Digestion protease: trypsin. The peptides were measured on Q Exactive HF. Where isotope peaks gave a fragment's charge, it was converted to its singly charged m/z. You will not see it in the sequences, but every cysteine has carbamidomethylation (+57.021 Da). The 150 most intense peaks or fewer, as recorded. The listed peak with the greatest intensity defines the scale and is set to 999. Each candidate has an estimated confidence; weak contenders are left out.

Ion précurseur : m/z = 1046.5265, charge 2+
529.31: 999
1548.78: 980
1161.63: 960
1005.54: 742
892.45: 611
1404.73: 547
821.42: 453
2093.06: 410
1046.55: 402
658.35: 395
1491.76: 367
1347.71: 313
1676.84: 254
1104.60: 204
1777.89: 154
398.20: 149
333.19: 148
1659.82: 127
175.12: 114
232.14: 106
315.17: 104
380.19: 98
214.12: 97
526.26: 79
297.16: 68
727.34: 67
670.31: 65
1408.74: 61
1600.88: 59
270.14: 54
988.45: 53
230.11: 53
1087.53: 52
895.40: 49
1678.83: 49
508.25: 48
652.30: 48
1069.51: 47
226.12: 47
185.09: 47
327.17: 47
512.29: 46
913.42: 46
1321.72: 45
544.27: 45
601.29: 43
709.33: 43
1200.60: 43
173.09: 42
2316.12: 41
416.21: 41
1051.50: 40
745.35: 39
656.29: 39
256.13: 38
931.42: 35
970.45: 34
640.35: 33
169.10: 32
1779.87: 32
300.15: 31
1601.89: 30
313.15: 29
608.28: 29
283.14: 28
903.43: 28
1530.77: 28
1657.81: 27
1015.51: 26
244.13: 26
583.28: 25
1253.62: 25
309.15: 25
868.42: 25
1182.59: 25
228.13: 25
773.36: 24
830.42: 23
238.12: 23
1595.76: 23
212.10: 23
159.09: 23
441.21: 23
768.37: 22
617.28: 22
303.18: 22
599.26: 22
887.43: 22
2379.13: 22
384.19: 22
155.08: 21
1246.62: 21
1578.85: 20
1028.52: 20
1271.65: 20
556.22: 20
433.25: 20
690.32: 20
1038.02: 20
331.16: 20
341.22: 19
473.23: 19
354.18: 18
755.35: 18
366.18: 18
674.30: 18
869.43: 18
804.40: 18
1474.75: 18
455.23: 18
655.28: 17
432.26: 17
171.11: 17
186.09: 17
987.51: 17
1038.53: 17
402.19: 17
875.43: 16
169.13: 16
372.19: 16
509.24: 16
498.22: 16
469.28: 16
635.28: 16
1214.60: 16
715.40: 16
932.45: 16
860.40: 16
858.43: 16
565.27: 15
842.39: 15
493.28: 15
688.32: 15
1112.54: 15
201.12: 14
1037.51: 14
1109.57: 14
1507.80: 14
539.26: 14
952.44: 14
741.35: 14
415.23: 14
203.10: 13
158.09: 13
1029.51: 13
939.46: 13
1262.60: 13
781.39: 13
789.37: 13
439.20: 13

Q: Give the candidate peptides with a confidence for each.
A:
  AAATTQGSGWGVLAYEPVTGR: 0.99

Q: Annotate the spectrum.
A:
- 529.31: y5
- 1548.78: y15
- 1161.63: y11
- 1005.54: y9
- 892.45: y8
- 1404.73: y13
- 821.42: y7
- 658.35: y6
- 1491.76: y14
- 1347.71: y12
- 1676.84: y16
- 1104.60: y10
- 1777.89: y17
- 398.20: b5-H2O
- 333.19: y3
- 1659.82: y16-NH3
- 175.12: y1
- 232.14: y2
- 315.17: b4
- 214.12: b3
- 526.26: b6-H2O
- 297.16: b4-H2O
- 727.34: b9-H2O
- 988.45: b11
- 230.11: int TQ
- 1087.53: b12
- 1069.51: b12-H2O
- 226.12: int AAT-H2O
- 185.09: int TT-H2O
- 512.29: y5-NH3
- 913.42: b10-H2O
- 544.27: b6
- 601.29: b7
- 1200.60: b13
- 173.09: int AT
- 416.21: b5
- 745.35: b9
- 931.42: b10
- 970.45: b11-H2O
- 640.35: y6-H2O
- 313.15: int TTQ-H2O
- 903.43: a10
- 1530.77: y15-H2O
- 244.13: int AAT
- 583.28: b7-H2O
- 1253.62: b14-H2O
- 1182.59: b13-H2O
- 212.10: int TQ-H2O
- 159.09: Imm-W
- 155.08: int AT-H2O
- 1271.65: b14
- 1038.02: parent-NH3++
- 331.16: int TTQ
- 341.22: int GVLA
- 804.40: y7-NH3
- 1474.75: y14-NH3
- 432.26: y4
- 186.09: int QG
- 875.43: y8-NH3
- 688.32: b8
- 201.12: int VT
- 415.23: y4-NH3
- 203.10: int TT
- 158.09: y1-NH3

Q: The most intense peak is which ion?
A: Identity of m/z 529.31: y5 - the last 5 residues (PVTGR), charge 1+.

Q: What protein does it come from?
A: Superoxide dismutase (sodF1, A0ABY3Z643), residues 121 to 141.

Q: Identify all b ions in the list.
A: b3, b4, b5, b6, b7, b8, b9, b10, b11, b12, b13 and b14.

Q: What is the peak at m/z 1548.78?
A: The ion observed at m/z 1548.78 is y15. It represents the last 15 residues (GSGWGVLAYEPVTGR), charge 1+.